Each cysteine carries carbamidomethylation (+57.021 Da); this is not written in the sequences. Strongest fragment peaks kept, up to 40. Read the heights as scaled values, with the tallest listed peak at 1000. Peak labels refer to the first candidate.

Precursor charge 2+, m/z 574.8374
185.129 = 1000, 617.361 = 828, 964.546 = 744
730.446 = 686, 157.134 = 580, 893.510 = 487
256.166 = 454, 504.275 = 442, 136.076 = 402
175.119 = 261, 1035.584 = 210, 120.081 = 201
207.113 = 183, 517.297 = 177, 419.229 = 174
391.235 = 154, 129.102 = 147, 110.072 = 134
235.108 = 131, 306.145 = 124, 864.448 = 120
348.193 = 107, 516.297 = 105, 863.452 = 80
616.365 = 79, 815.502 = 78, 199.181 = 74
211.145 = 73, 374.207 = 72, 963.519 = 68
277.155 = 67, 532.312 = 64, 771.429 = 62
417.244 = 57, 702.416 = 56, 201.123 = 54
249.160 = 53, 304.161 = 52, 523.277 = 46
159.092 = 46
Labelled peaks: 175.119 y1 +R; 304.161 y2 +E; 417.244 y3 +L; 504.275 y4 +S; 617.361 y5 +I; 730.446 y6 +L; 893.510 y7 +Y; 964.546 y8 +A; 1035.584 y9 +A; 185.129 b2 +LA; 256.166 b3 +A; 419.229 b4 +Y; 532.312 b5 +L; 157.134 a2; 391.235 a4; 201.123 internal-IS; 207.113 internal-AY-CO; 235.108 internal-AY; 249.160 internal-YL-CO; 277.155 internal-YL; 306.145 internal-AAY; 348.193 internal-AYL; 136.076 imm. Y
Peptide candidates:
1) LAAYLISLER (confidence 0.99)
Mods: none
Elemental formula: C53H89N13O15
Calculated monoisotopic mass: 1147.6601 Da
Share of listed intensity explained: 82%
From protein: Zinc finger protein 653 (ZNF653, Q96CK0)
Species: Homo sapiens
Observed mass: 1147.660 Da

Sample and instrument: The sample is from Homo sapiens. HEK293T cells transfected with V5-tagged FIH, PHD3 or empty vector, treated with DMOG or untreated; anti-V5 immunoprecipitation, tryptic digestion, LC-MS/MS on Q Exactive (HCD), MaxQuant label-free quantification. Enzyme: trypsin. Fragmented using HCD.